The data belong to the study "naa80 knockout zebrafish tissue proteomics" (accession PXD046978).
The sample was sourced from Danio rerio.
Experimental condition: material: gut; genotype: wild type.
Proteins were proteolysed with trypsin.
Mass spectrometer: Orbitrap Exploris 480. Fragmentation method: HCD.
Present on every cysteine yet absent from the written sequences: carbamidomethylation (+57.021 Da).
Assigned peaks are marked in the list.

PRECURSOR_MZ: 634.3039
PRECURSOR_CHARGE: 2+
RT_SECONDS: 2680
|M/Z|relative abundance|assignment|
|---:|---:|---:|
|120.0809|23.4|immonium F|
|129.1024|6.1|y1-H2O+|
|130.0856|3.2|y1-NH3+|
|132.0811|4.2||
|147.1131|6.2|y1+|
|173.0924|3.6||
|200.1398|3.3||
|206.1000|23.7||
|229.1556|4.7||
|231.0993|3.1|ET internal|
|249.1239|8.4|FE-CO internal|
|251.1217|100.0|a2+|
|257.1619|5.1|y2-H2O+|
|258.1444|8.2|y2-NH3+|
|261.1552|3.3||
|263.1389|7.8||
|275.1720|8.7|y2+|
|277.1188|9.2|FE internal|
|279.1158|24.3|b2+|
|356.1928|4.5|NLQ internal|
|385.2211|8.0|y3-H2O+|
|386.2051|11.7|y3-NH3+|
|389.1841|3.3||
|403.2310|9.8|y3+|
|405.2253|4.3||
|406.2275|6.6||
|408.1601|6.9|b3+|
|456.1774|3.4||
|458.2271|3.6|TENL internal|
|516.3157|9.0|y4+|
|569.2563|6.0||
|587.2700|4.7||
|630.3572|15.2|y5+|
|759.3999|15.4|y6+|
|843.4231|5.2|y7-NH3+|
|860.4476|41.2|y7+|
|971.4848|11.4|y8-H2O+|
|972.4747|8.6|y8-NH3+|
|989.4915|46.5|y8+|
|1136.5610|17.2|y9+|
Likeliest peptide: MFETENLQQK
Estimated confidence: 99%
Runners-up: n/a
Mods: none | Molecular formula: C54H86N14O19S | Calculated monoisotopic mass: 1266.5914 Da | Intensity explained: 84% | Bonds covered: 9 of 9 | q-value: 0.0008 | Protein's organism: Danio rerio | Measured neutral mass: 1266.593 Da | Order taken from the database: none